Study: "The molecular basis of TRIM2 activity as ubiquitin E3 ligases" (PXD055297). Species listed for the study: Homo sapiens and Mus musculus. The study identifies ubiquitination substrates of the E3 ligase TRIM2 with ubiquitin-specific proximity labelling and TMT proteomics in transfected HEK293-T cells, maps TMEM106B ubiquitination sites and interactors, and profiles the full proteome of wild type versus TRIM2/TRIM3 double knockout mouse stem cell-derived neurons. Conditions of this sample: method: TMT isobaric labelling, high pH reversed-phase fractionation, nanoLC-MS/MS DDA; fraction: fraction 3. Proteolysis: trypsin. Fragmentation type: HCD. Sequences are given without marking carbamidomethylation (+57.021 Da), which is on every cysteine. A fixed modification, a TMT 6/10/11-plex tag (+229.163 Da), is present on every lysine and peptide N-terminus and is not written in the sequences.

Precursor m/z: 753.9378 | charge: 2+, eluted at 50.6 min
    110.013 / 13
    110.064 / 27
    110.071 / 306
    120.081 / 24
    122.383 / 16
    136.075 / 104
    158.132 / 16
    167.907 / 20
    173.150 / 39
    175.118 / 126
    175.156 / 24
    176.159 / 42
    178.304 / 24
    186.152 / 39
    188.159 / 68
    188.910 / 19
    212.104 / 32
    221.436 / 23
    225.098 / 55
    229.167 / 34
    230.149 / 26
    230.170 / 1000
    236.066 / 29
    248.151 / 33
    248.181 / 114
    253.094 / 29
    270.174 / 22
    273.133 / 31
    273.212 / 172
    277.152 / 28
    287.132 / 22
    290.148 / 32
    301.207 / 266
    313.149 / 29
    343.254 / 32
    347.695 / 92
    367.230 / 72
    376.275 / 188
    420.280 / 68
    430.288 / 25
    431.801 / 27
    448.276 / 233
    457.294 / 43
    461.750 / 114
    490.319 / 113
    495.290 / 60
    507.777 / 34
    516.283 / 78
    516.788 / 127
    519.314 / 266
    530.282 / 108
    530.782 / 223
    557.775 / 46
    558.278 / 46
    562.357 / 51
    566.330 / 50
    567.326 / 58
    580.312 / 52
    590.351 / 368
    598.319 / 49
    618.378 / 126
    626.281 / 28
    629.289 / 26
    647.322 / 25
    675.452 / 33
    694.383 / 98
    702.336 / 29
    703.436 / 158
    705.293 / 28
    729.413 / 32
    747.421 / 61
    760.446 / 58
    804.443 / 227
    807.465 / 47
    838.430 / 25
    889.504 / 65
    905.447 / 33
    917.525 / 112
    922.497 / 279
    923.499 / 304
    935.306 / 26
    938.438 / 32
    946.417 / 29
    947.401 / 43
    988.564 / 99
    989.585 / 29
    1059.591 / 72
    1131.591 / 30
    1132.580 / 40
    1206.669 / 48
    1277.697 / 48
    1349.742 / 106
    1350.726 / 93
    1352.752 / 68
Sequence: AFAAIGEQNK
Probability: 0.99
Calculated mass: 1505.8608 Da
Mass error: +0.2 ppm
Matched intensity: 47%
Cleavages seen: 9 of 9
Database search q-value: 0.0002
From protein: Protein lin-28 homolog B (Lin28b, Q45KJ6)
Residues: 227-236
Protein's organism: Mus musculus
Measured neutral mass: 1505.861 Da
Order taken from the database: none
Peaks accounted for:
120.081,F immonium
230.170,intact tag
273.212,a1
290.148,internal FAA
301.207,b1
376.275,y1
420.280,a2
448.276,b2
490.319,y2
519.314,b3
562.357,a4
590.351,b4
618.378,y3
703.436,b5
729.413,y4-H2O
747.421,y4
804.443,y5
889.504,b7
917.525,y6
988.564,y7
1059.591,y8
1131.591,b9
1206.669,y9